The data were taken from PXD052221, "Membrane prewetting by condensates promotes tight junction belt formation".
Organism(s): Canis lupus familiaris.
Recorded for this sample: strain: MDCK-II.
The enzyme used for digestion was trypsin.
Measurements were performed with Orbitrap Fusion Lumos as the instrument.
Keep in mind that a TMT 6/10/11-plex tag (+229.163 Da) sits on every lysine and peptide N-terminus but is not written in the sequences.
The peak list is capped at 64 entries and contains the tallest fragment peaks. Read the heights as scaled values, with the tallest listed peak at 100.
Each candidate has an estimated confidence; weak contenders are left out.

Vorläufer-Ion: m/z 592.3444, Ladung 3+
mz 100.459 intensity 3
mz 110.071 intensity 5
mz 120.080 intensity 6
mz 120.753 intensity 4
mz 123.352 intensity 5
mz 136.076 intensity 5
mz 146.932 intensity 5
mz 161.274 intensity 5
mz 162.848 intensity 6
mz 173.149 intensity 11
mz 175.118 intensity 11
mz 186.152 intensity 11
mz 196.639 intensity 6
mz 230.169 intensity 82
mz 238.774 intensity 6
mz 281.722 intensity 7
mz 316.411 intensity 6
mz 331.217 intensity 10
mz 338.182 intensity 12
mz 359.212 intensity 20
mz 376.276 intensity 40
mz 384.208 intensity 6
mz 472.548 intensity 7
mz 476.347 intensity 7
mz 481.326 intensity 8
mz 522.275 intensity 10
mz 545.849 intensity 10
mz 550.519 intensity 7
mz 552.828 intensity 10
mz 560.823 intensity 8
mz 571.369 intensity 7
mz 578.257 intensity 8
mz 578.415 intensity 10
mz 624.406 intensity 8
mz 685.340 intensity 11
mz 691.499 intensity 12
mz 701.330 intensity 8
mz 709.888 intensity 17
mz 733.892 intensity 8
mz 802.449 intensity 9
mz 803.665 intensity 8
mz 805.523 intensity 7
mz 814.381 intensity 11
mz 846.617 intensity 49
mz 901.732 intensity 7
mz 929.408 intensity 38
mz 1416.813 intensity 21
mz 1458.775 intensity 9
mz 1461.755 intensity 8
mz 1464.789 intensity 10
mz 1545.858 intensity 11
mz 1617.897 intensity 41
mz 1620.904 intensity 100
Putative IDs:
* EYYEDIKK, 99%
Molecular formula: C74[13C]12H134N13[15N]3O23
Monoisotopic mass: 1774.0121 Da
Precursor mass error: -0.4 ppm
Bonds covered: 6 of 7
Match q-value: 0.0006
Observed mass: 1774.011 Da
Residues whose order the peaks leave open: I6-K7
Fragment annotation: 136.076 (Imm-Y), 230.169 (cleaved tag), 331.217 (a1), 359.212 (b1), 376.276 (y1), 481.326 (y4 2+), 522.275 (b2), 545.849 (y5 2+), 685.340 (b3), 814.381 (b4), 846.617 (y3), 929.408 (b5), 1416.813 (y7)